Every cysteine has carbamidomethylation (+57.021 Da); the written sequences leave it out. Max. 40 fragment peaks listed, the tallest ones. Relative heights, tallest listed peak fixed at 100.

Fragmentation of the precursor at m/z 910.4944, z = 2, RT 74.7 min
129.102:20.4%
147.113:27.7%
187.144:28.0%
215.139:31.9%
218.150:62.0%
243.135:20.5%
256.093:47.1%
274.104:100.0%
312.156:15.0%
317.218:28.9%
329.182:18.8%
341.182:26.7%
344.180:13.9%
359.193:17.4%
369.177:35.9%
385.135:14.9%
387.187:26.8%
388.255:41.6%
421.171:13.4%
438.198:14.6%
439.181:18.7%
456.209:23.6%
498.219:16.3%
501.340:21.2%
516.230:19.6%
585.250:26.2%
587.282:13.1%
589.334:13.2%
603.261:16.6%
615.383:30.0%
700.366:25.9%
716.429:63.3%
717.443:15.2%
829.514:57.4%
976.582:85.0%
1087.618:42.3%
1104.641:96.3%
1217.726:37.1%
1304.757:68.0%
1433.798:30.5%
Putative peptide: GDTLESIQFLTNLAVAK
Chance of being right: 0.99
PTMs: none
Precursor mass error: +0.8 ppm
Intensity explained: 85%
Backbone bonds with an ion: 14 of 16
Order not fixed by the main ion series: G1-T3
Matched peaks:
129.102: y1-H2O
147.113: y1
187.144: int TL-CO
215.139: int TL
218.150: y2
243.135: int LE
256.093: b3-H2O
274.104: b3
317.218: y3
329.182: int SIQ
344.180: int TLE
359.193: a4
369.177: b4-H2O
387.187: b4
388.255: y4
498.219: b5-H2O
501.340: y5
516.230: b5
585.250: b6-H2O
603.261: b6
615.383: y6
716.429: y7
829.514: y8
976.582: y9
1087.618: y10-NH3
1104.641: y10
1217.726: y11
1304.757: y12
1433.798: y13

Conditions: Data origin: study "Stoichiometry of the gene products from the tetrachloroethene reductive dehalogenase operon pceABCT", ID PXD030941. In terms of species, the sample is from Dehalobacter restrictus. The peptides come from proteins digested with trypsin. The fragmentation method was HCD, and the measurements were made on Orbitrap Exploris 480.